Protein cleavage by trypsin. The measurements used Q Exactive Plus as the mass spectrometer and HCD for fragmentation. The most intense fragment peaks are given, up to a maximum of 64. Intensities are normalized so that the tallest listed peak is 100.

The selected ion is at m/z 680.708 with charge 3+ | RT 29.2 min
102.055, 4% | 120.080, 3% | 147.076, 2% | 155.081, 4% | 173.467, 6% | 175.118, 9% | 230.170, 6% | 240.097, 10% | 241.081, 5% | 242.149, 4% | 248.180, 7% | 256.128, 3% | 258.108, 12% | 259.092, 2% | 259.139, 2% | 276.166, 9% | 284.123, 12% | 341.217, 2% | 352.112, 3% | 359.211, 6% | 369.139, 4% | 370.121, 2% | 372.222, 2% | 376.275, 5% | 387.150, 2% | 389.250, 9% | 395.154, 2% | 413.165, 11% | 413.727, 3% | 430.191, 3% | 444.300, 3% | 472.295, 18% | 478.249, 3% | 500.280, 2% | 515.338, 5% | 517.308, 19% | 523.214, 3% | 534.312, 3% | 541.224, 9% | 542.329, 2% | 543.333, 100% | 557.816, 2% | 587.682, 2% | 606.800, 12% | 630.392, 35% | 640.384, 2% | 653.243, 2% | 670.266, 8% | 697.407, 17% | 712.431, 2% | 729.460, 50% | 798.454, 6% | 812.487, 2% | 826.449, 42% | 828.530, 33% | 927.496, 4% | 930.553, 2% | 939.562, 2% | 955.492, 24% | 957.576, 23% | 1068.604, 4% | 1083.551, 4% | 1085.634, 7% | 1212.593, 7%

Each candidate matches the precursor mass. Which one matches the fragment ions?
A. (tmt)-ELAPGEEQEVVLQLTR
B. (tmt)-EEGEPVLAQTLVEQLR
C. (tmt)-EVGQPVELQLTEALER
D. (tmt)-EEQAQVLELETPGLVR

A

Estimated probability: 99%
Marked peaks: 102.055: immonium E; 155.081: int PG; 175.118: y1; 230.170: intact tag; 240.097: int EQ-H2O; 241.081: int EE-H2O; 242.149: int LQ; 258.108: int EQ; 259.092: int EE; 259.139: y2-NH3; 276.166: y2; 284.123: int PGE; 341.217: int VLQ; 359.211: b1; 369.139: int EEQ-H2O; 372.222: y3-NH3; 387.150: int EEQ; 389.250: y3; 413.165: int PGEE; 444.300: a2; 472.295: b2; 500.280: y4-NH3; 515.338: a3; 517.308: y4; 534.312: y9-H2O(2+); 541.224: int PGEEQ; 543.333: b3; 630.392: y5; 640.384: b4; 670.266: int PGEEQE; 697.407: b5; 712.431: y6-NH3; 729.460: y6; 798.454: a6; 826.449: b6; 828.530: y7; 927.496: a7; 939.562: y8-H2O; 955.492: b7; 957.576: y8; 1068.604: y9-NH3; 1083.551: b8; 1085.634: y9; 1212.593: b9